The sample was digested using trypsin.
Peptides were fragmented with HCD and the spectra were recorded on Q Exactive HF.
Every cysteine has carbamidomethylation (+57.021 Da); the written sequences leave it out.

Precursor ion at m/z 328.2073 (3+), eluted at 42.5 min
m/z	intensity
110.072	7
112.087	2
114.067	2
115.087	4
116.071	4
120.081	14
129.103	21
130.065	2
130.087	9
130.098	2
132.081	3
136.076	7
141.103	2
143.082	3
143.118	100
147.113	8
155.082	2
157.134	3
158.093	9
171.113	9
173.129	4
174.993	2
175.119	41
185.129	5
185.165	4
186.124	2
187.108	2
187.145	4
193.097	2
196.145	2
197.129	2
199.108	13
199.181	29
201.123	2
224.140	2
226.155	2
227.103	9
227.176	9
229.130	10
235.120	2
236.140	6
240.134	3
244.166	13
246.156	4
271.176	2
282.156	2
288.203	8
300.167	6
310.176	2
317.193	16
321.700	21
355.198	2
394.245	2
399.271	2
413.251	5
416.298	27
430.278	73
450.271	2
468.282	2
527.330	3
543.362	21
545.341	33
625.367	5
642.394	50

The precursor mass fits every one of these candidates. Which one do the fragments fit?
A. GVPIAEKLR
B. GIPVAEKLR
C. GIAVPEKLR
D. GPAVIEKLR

GIAVPEKLR, option C. How many b and y ions does each candidate match? 4 for A, 5 for B, 7 for C and 5 for D.

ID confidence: very strong
Fragment assignments: imm(R-NH3) 112.087, a2 143.118, int IA-CO 157.134, y1-NH3 158.093, b2 171.113, y1 175.119, int IA 185.129, int VP 197.129, int PE-CO 199.108, b3-H2O 224.140, int PE 227.103, y2-NH3 271.176, y2 288.203, y5(2+) 321.700, int PEK 355.198, y3-NH3 399.271, y3 416.298, int PEKL 468.282, y4-H2O 527.330, y4 545.341, y5-NH3 625.367, y5 642.394